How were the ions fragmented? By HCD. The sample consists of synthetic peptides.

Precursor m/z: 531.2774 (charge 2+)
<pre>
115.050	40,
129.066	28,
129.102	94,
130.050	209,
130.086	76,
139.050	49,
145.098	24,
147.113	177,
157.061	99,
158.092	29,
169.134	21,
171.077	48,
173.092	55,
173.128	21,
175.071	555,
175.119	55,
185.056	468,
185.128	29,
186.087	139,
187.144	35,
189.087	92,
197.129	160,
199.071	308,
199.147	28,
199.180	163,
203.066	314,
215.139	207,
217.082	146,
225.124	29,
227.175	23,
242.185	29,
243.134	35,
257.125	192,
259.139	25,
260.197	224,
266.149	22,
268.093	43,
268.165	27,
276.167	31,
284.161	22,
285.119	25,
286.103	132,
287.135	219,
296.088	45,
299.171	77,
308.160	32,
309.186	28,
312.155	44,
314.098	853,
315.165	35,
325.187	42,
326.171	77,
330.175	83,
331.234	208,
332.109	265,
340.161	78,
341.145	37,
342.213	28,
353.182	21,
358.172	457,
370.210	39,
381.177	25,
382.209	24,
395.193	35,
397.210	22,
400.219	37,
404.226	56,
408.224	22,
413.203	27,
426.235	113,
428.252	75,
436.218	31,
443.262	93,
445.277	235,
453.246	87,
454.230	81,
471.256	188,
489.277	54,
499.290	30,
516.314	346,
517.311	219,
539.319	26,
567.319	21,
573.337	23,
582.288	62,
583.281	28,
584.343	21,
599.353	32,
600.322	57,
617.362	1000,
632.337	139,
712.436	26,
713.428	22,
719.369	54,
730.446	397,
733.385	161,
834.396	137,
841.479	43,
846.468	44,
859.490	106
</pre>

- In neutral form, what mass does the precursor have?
  The expression (m/z − 1.00728) × 2 evaluates to 1060.540 Da.

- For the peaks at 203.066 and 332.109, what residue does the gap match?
  They sit 129.043 apart, and that matches glutamate (E) (residue mass 129.043).

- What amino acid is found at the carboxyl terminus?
  K (lysine).

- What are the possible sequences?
  DSEITANALK
Match probability: 0.99

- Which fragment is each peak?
  617.362 (y6), 314.098 (b3-18), 175.071 (a2), 185.056 (b2-18), 358.172 (int. TANA), 730.446 (y7), 516.314 (y5), 203.066 (b2), 199.071 (int. SE-18), 332.109 (b3), 445.277 (y4), 260.197 (y2), 287.135 (int. TAN), 331.234 (y3), 215.139 (int. IT), 257.125 (int. ANA), 147.113 (y1), 197.129 (int. IT-18), 217.082 (int. SE), 186.087 (int. AN), 859.490 (y8), 129.102 (y1-18), 189.087 (int. SE-28), 299.171 (int. NAL), 130.086 (y1-17), 428.252 (y4-17), 173.092 (int. TA), 841.479 (y8-18), 370.210 (int. ANAL), 400.219 (int. ITAN), 243.134 (int. EI), 187.144 (int. IT-28), 599.353 (y6-18), 499.290 (y5-17), 158.092 (int. AN-28), 225.124 (int. EI-18), 185.128 (int. AL), 242.185 (y2-18), 309.186 (y6^2+), 712.436 (y7-18), 145.098 (int. TA-28)

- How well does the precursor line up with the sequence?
  The theoretical m/z is 531.2773, which gives an error of +0.2 ppm.

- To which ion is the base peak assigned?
  The signal at m/z 617.362 corresponds to y6, namely the last 6 residues (TANALK), charge 1+.

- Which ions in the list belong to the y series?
  y1, y2, y3, y4, y5, y6, y7 and y8.

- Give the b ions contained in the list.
  b2 and b3.